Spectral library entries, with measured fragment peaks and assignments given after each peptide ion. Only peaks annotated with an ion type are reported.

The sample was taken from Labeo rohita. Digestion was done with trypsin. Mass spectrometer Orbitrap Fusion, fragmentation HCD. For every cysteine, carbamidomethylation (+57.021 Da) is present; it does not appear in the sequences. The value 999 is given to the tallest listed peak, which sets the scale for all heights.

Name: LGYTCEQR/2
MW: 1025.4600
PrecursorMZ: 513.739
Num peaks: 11
101.07 177 immonium Q
102.05 133 immonium E
136.07 999 immonium Y
143.12 210 a2
171.11 167 b2
175.12 633 y1
303.17 129 y2
592.25 364 y4
693.29 572 y5
856.35 234 y6
913.37 739 y7
Conf.: almost certain, 99%

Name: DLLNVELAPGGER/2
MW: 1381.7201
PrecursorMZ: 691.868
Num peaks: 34
102.05 29 immonium E
175.12 103 y1
186.12 71 int. NV-CO
199.18 116 int. LL-CO
200.14 32 int. LN-CO
201.12 480 a2
211.11 26 b2-H2O
212.10 27 int. PGG
214.12 61 int. NV
227.17 56 int. LL
228.13 202 int. LN
229.12 508 b2
324.19 43 b3-H2O
327.20 45 int. LNV
342.20 232 b3
343.16 63 int. NVE
411.22 61 int. ELAP
428.25 27 a4
439.22 67 b4-NH3
456.24 216 b4
498.23 85 y5-NH3
515.25 706 y5
538.28 41 b5-NH3
555.31 141 b5
586.29 514 y6
667.33 40 b6-NH3
684.35 39 b6
699.37 511 y7
810.41 75 y8-H2O
828.41 999 y8
927.48 424 y9
1024.50 86 y10-NH3
1041.52 577 y10
1137.59 29 y11-NH3
Conf.: almost certain, 99%

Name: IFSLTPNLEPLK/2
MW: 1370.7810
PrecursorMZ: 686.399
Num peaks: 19
120.08 605 immonium F
129.10 166 y1-H2O
130.08 81 y1-NH3
147.11 194 y1
173.13 105 int. SL-CO
201.12 138 int. SL
233.16 855 a2
260.20 79 y2
261.16 396 b2
302.17 115 int. SLT
330.18 272 b3-H2O
348.19 256 b3
357.17 104 int. NLE
357.25 471 y3
454.23 247 int. PNLE
810.47 999 y7
911.51 495 y8
1111.62 803 y10
1258.68 125 y11
Conf.: almost certain, 99%

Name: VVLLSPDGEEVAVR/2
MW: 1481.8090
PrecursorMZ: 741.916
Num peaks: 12
171.15 300 a2
175.12 285 y1
199.14 584 b2
312.23 440 b3
314.20 105 int. LLS
486.24 209 y9^2
529.76 152 y10^2
759.39 221 y7
874.42 109 y8
971.47 999 y9
1058.50 753 y10
1171.58 358 y11
Conf.: highly likely, 90%